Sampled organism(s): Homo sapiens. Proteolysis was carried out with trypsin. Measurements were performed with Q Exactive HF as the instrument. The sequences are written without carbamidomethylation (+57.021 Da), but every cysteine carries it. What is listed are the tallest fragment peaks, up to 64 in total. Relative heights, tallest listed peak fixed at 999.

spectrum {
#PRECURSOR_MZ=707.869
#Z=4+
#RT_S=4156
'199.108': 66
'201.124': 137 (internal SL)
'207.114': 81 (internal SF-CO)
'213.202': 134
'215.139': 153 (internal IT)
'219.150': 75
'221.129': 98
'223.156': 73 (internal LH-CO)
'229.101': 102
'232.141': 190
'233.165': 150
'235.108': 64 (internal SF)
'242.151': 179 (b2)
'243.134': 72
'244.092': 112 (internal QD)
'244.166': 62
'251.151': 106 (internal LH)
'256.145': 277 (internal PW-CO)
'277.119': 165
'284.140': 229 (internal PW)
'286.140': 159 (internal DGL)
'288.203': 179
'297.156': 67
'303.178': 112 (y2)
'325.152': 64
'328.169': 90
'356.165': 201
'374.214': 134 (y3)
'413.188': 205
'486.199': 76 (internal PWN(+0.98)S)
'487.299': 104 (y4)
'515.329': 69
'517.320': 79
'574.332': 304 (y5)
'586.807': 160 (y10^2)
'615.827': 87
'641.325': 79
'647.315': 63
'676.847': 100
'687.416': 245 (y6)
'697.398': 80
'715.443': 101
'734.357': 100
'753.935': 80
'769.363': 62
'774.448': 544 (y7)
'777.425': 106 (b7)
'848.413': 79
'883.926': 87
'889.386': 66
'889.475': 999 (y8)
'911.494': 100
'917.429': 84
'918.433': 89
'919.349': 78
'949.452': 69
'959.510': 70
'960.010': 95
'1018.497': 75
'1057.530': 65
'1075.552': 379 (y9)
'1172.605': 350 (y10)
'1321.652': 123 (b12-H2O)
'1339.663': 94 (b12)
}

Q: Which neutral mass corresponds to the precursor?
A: First m/z − 1.00728, then × 4: 2827.447 Da.

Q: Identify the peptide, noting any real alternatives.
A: LQDGLLHITTCSFVAPWN(+0.98)SLSLAQR
Confidence: very strong, 99%

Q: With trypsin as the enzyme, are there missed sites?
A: None.

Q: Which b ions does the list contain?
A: b2, b7 and b12.

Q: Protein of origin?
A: Metalloproteinase inhibitor 1 (TIMP1, P01033), residues 112 to 136.

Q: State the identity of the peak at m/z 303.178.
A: The peak at m/z 303.178 belongs to y2, i.e. the last 2 residues (QR), charge 1+.